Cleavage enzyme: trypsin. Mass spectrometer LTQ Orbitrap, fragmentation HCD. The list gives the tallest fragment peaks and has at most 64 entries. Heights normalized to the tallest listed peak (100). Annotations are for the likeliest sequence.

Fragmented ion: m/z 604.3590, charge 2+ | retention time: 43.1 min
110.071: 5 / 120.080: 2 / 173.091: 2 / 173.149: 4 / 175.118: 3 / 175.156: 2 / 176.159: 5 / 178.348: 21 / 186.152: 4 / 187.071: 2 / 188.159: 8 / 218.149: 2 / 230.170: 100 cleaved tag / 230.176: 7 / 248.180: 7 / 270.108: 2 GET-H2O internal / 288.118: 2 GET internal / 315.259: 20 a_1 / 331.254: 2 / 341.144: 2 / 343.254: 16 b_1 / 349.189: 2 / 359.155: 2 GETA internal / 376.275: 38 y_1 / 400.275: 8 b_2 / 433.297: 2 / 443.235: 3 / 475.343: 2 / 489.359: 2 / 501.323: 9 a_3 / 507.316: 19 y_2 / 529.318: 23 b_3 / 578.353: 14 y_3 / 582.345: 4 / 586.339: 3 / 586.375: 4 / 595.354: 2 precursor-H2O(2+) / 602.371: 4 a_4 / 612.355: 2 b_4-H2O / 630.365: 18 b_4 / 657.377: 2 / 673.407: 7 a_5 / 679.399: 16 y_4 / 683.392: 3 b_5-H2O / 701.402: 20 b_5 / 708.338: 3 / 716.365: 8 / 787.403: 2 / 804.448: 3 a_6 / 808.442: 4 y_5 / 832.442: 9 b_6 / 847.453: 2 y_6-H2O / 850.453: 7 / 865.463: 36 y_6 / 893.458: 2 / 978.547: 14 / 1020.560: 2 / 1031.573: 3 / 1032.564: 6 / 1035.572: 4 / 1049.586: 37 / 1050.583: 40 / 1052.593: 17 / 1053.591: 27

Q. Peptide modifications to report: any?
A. Yes, the peptide is modified: a TMT 6/10/11-plex tag on the N-terminus and a TMT 6/10/11-plex tag on K7.

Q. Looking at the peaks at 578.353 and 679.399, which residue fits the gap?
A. The interval measures 101.046 and matches threonine (T), residue mass 101.048.

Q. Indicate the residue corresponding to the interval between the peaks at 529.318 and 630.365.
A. Gap: 101.047 | Match: threonine (T) | Residue mass: 101.048

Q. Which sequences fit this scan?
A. [+229.1629]-IGETAMK[+229.1629] - 0.99

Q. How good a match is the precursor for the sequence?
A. By calculation the m/z is 604.3597, which means an error of -1.1 ppm.

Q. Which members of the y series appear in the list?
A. y1, y2, y3, y4, y5 and y6.